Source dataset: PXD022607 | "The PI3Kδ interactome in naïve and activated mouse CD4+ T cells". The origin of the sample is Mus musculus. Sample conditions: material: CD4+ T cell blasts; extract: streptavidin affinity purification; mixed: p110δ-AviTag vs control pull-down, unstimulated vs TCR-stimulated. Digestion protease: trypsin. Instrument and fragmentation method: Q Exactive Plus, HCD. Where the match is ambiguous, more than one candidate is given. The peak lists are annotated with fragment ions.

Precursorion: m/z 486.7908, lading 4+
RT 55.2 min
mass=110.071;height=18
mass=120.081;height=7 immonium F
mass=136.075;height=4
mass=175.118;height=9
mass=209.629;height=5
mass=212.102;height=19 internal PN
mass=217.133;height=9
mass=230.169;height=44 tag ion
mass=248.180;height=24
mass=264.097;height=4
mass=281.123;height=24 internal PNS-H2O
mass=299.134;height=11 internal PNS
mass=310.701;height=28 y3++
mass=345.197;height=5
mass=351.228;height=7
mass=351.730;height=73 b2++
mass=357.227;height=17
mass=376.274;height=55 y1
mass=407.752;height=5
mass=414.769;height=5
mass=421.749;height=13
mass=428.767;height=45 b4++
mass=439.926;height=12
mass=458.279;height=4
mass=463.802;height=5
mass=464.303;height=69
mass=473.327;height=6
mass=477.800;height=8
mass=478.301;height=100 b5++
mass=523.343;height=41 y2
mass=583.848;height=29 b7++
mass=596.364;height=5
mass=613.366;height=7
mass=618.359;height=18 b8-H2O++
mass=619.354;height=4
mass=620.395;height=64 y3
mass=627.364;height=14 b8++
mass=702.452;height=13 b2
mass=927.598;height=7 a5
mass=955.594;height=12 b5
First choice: (tmt)-K(tmt)DPGVPNSAPFK(tmt)
ID confidence: 99%
From protein: Guanine nucleotide-binding protein-like 3 (Gnl3, Q8CI11) | Position in protein: 46-57 | Organism: Mus musculus | Observed mass: 1943.134 Da | Residues whose order the peaks leave open: K1-D2, P3-G4, P6-N7